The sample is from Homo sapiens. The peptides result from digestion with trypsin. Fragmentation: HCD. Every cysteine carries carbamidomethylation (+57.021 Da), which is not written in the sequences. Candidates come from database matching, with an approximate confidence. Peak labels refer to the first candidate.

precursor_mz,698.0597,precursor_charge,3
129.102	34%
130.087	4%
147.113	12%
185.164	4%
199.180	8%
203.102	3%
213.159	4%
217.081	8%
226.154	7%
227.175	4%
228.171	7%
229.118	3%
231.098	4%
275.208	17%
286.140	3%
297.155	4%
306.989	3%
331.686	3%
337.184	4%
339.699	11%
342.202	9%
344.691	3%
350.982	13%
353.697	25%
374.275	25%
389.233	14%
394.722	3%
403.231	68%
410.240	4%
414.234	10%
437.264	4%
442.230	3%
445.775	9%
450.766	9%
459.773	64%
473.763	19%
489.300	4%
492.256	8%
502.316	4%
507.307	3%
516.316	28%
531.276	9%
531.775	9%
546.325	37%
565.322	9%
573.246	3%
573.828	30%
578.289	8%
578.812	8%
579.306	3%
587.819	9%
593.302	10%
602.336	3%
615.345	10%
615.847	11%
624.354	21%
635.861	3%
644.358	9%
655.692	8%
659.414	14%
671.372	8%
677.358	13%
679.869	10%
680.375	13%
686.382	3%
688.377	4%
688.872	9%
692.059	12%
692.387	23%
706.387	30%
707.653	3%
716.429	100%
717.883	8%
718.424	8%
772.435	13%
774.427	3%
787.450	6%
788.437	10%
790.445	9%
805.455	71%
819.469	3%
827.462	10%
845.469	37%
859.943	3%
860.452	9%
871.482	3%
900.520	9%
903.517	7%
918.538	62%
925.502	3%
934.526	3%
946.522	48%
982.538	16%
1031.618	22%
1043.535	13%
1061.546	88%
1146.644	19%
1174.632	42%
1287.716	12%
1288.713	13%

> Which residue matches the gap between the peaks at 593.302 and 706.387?
The difference is 113.085, which corresponds to leucine or isoleucine (L/I), residue mass 113.084.

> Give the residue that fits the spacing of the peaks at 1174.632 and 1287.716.
Here the gap is 113.084, a match for leucine or isoleucine (L/I) with its residue mass of 113.084.

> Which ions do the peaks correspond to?
y1 (147.113) | y2 (275.208) | y3 (374.275) | y4 (489.300) | y5 (546.325) | y6 (659.414) | y7 (716.429) | y8 (845.469) | y9 (946.522) | y9++ (473.763) | y10 (1061.546) | y10++ (531.276) | y11 (1174.632) | y11++ (587.819) | y12 (1287.716) | y12++ (644.358) | y18++ (982.538) | b2 (226.154) | b4 (492.256) | b5 (593.302) | b5++ (297.155) | b6 (706.387) | b6++ (353.697) | b7 (805.455) | b7++ (403.231) | b8 (918.538) | b8++ (459.773) | b9 (1031.618) | b9++ (516.316) | b10 (1146.644) | b10++ (573.828) | b11++ (624.354) | b12++ (688.872) | b16++ (859.943) | y1-H2O (129.102) | y1-NH3 (130.087) | y8-H2O (827.462) | y8-H2O++ (414.234) | y10-H2O (1043.535) | y11-H2O++ (578.812) | y11-NH3++ (579.306) | y17-NH3++ (925.502) | b3-H2O (337.184) | b6-H2O (688.377) | b6-H2O++ (344.691) | b7-H2O (787.450) | b7-NH3 (788.437) | b7-NH3++ (394.722) | b8-H2O (900.520) | b8-H2O++ (450.766) | b9-H2O++ (507.307) | b11-H2O++ (615.345) | b12-H2O++ (679.869) | precursor-H2O+++ (692.059) | precursor-NH3+++ (692.387) | int LV-CO (185.164) | int LL-CO (199.180) | int TE-CO (203.102) | int LV (213.159) | int DT (217.081) | int LL (227.175) | int VK (228.171) | int LD (229.118) | int TE (231.098) | int LGD (286.140) | int LLD (342.202) | int PEHTL (578.289) | int PEHTLV (677.358) | y10++ isotope (531.775) | b11-H2O++ isotope (615.847) | b12-H2O++ isotope (680.375) | y12 isotope (1288.713)

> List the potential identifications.
KPEHTLVLLDTEGLGDVKK (secure)

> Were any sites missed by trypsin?
1, located after K18.